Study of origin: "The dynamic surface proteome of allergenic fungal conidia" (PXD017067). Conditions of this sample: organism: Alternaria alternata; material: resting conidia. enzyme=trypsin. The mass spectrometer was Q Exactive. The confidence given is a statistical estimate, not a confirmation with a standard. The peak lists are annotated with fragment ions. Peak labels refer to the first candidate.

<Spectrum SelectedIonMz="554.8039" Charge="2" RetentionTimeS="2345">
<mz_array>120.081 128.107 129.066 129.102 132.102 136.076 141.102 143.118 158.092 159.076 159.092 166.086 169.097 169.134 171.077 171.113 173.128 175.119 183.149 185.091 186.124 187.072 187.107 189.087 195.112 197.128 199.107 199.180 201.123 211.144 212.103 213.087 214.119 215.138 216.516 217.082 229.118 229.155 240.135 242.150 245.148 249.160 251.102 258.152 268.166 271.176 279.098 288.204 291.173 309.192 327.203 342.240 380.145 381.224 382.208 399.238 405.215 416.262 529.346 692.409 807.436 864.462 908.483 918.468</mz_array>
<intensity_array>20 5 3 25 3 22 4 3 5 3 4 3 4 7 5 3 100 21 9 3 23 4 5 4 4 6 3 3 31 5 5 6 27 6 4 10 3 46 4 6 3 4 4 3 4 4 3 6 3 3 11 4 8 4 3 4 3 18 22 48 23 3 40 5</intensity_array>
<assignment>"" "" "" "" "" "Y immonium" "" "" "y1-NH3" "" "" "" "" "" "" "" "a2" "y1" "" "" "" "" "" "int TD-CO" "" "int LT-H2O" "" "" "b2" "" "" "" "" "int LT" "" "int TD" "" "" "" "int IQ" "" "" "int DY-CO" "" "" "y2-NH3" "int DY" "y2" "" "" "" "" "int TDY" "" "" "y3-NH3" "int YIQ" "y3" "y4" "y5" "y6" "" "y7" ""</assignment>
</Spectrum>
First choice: SLTDYIQIR [99%]
Calculated monoisotopic mass: 1107.5924 Da
Precursor error: +0.7 ppm
Order taken from the database: S1-L2